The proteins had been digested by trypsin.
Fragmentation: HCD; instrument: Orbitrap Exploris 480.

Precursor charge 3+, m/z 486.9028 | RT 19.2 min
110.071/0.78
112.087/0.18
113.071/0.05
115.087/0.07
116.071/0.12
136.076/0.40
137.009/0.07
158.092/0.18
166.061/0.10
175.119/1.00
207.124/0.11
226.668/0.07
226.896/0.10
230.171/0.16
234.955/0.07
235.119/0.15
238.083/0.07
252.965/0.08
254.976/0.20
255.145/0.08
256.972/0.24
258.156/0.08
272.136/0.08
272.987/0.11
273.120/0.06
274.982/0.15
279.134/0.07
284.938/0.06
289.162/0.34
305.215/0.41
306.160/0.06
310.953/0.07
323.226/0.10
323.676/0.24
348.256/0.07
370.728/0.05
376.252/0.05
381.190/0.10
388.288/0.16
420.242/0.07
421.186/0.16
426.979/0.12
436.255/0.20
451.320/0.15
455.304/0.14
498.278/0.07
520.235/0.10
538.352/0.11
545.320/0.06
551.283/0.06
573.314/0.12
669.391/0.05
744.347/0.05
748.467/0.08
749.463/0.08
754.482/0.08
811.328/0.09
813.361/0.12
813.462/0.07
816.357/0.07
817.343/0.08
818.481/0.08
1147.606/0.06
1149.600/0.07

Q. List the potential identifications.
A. [TMTpro]-DYDDMSPRR [0.99]

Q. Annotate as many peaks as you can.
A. immonium R-NH3 (112.09); immonium Y (136.08); y1-NH3 (158.09); y1 (175.12); y4²⁺ (258.16); tag ion (305.22); y5²⁺ (323.68); y6²⁺ (381.19); b1 (420.24); y4-NH3 (498.28); y8²⁺ (520.24); y6-NH3 (744.35); b4 (813.36)

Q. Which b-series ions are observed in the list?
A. b1 and b4.

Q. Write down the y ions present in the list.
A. y1, y4, y5, y6 and y8.

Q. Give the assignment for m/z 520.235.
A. Assignment for m/z 520.235: y8²⁺, i.e. the last 8 residues (YDDMSPRR), charge 2+.

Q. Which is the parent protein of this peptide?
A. Heterogeneous nuclear ribonucleoprotein K (HNRNPK, P61978), residues 279 to 287.